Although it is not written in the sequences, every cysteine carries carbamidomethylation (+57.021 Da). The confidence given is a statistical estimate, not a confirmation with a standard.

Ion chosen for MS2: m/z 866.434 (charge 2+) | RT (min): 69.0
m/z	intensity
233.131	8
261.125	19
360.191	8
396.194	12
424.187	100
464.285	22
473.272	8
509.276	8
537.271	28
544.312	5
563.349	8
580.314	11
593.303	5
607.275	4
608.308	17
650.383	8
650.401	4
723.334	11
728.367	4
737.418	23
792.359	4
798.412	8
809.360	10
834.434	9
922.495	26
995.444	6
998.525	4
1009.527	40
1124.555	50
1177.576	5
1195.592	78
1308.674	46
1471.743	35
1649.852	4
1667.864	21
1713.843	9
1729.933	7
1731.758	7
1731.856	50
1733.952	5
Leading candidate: M(+15.99)LYLADSGQSSVGLFK (0.99)
Theoretical neutral mass: 1730.8549 Da
Explained intensity: 88%
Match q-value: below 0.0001
Order not shown by the fragments: M1-L2, G8-Q9, G13-K16
Marked peaks: a2 at 233.13, b2 at 261.13, b3-64 at 360.19, a3 at 396.19, b3 at 424.19, y4 at 464.29, b4-64 at 473.27, a4 at 509.28, b4 at 537.27, b5-64 at 544.31, y5 at 563.35, a5 at 580.31, b5 at 608.31, y6 at 650.38, b6 at 723.33, y7 at 737.42, b7-18 at 792.36, precursor-64^2+ at 834.43, y9 at 922.50, b9 at 995.44, y10 at 1009.53, y11 at 1124.56, y12-18 at 1177.58, y12 at 1195.59, y13 at 1308.67, y14 at 1471.74, precursor at 1731.86

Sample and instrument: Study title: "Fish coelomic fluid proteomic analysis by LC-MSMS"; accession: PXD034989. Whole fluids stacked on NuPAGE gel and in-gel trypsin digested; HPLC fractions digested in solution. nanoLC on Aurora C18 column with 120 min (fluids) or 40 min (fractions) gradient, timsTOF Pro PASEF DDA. The enzyme used for digestion was trypsin. Acquisition instrument: timsTOF Pro.